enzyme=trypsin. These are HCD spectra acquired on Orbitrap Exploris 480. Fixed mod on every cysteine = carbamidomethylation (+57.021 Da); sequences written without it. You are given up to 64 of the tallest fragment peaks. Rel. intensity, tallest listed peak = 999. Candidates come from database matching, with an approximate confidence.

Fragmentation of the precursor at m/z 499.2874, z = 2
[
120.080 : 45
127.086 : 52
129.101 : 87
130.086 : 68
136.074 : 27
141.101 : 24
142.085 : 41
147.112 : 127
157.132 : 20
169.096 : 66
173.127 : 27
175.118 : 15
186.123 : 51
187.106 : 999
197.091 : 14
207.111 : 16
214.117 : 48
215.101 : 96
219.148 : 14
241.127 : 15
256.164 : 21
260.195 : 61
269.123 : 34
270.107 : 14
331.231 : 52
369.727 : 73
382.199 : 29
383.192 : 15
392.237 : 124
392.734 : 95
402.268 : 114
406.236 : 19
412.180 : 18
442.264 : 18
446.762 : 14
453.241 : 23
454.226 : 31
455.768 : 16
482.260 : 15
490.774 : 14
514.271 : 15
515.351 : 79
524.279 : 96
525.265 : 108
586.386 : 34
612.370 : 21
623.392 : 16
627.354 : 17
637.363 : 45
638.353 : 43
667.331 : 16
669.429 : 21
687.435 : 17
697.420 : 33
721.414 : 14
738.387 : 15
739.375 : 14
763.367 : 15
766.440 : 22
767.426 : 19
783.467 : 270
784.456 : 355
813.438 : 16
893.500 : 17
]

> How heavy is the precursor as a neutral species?
Result 996.560 Da; calc: (m/z − 1.00728) × 2.

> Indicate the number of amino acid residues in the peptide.
It has 11 residues.

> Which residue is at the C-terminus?
K (lysine).

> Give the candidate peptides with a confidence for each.
DPAGLAAAAIK
Confidence in the match: 99%
Lower-ranked matches: none in contention

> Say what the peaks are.
| m/z | ion |
|---|---|
| 129.101 | y1-H2O |
| 130.086 | y1-NH3 |
| 147.112 | y1 |
| 260.195 | y2 |
| 331.231 | y3 |
| 402.268 | y4 |
| 454.226 | b5 |
| 490.774 | precursor-NH3++ |
| 525.265 | b6 |
| 667.331 | b8 |
| 697.420 | y8-NH3 |

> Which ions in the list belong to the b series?
b5, b6 and b8.

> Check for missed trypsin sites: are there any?
The peptide contains none.

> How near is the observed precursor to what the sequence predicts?
A theoretical m/z of 499.2875 puts the error at -0.1 ppm.

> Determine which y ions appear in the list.
y1, y2, y3 and y4.